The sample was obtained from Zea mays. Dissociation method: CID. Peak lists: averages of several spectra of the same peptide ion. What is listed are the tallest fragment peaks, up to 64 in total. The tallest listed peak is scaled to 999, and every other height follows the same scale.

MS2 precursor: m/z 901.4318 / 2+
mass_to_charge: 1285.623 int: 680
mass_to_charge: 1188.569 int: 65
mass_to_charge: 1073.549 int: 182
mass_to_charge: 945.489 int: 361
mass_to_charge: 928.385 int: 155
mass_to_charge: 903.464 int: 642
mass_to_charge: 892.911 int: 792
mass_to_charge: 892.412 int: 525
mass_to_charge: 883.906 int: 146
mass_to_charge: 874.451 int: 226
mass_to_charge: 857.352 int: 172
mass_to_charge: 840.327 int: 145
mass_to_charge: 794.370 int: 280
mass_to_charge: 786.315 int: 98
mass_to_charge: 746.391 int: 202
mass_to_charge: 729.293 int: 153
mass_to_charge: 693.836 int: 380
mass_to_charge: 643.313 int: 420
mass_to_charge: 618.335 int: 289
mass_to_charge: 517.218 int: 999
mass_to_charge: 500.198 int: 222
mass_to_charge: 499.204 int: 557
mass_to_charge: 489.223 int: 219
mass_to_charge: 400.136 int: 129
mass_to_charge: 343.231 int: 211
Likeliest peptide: VDSNTPDGAAQQSSTPVK (99%)
Matched intensity: 89%; Order not fixed by the main ion series: V1-D2, S3-N4, S13-T15, P16-K18
Peak labels:
- b(5), 517.218
- parent-NH3^2, 892.911
- y(13), 1285.623
- b(5)-H2O, 499.204
- parent-H2O^2, 892.412
- y(13)^2, 643.313
- y(14)^2, 693.836
- y(9), 945.489
- y(6), 618.335
- y(16)^2, 794.370
- y(8), 874.451
- b(5)-NH3, 500.198
- a(5), 489.223
- y(3), 343.231
- y(7), 746.391
- y(11), 1073.549
- b(9), 857.352
- b(10), 928.385
- b(7), 729.293
- b(9)-NH3, 840.327
- b(8), 786.315
- y(12), 1188.569